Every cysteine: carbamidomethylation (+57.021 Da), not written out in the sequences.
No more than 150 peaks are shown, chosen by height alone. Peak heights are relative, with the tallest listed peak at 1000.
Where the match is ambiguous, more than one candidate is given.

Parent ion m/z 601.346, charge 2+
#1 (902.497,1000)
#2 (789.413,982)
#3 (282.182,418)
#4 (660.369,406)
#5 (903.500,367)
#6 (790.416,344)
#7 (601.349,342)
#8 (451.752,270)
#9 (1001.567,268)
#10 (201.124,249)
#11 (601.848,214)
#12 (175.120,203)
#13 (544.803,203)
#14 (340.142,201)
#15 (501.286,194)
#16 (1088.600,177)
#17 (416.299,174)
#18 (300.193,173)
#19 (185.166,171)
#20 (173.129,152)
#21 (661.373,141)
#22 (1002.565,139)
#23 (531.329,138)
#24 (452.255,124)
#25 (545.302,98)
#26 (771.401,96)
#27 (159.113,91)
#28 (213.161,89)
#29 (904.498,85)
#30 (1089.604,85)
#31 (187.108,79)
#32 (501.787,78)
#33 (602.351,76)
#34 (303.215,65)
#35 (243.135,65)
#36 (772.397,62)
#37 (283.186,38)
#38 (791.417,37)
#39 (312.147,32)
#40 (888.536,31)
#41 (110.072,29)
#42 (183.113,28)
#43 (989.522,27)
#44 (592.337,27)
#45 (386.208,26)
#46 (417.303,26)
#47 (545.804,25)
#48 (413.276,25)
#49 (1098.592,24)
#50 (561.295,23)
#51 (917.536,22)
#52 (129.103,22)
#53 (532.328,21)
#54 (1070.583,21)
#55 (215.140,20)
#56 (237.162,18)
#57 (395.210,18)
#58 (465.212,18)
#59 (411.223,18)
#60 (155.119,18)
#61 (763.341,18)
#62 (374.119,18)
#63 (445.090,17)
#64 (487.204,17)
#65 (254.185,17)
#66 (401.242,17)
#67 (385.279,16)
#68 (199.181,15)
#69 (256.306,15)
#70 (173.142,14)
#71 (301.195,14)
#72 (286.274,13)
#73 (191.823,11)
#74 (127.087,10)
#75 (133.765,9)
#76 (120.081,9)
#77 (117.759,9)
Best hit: LSVLEEDIKR
ID confidence: 99%
Mods: none
Formula: C52H92N14O18
Calculated mass: 1200.6714 Da
Explained intensity: 92%
Source protein: E3 ubiquitin-protein ligase COP1 (COP1, Q8NHY2)
Residues: 286-295
Annotated peaks: y7+ 902.497, y6+ 789.413, b3-H2O+ 282.182, y5+ 660.369, y7+ isotope 903.500, y6+ isotope 790.416, precursor++ 601.349, y7++ 451.752, y8+ 1001.567, b2+ 201.124, precursor++ isotope 601.848, y1+ 175.120, y9++ 544.803, y8++ 501.286, y9+ 1088.600, y3+ 416.299, b3+ 300.193, int(VL-CO) 185.166, a2+ 173.129, y5+ isotope 661.373, y8+ isotope 1002.565, y4+ 531.329, y7++ isotope 452.255, y9++ isotope 545.302, y6-H2O+ 771.401, int(SV-CO) 159.113, int(VL) 213.161, y7+ 2nd isotope 904.498, y9+ isotope 1089.604, int(SV) 187.108, y8++ isotope 501.787, precursor++ 2nd isotope 602.351, y2+ 303.215, int(LE) 243.135, b3-H2O+ isotope 283.186, y6+ 2nd isotope 791.417, b2-H2O+ 183.113, precursor-H2O++ 592.337, y6-H2O++ 386.208, y3+ isotope 417.303, y9++ 2nd isotope 545.804, b4+ 413.276, y4+ isotope 532.328, y9-H2O+ 1070.583, int(LE-CO) 215.140, y6++ 395.210, int(EED) 374.119, int(LEED) 487.204, a4+ 385.279, b3+ isotope 301.195

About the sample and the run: The origin of the sample is Homo sapiens. Fragmented by HCD.